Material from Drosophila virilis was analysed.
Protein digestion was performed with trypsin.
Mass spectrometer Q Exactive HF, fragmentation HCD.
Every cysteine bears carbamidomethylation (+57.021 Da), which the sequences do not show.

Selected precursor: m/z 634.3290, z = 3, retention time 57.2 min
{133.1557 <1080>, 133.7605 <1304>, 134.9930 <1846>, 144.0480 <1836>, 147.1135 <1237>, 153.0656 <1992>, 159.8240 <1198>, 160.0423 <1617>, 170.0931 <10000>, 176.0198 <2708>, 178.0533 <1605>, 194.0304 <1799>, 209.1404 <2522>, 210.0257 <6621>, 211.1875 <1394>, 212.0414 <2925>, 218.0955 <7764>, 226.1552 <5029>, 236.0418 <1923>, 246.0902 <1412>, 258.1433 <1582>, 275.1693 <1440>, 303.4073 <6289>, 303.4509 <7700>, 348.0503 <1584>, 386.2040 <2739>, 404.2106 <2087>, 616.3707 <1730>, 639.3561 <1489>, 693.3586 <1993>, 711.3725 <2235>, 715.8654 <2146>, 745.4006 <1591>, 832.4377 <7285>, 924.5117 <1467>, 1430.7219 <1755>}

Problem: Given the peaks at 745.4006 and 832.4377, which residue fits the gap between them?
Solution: A residue mass of 87.0320, that of serine (S), matches the observed gap of 87.0371.

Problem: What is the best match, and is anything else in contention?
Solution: NMPKPEGTTLSELVEQK
Posterior probability: 0.99

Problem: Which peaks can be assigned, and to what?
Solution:
mz,ion
147.11,y1
275.17,y2
404.21,y3
616.37,y5
745.40,y6
832.44,y7
1430.72,y13
715.87,y13^2
246.09,b2
258.14,y2-NH3
386.20,y3-H2O
218.10,a2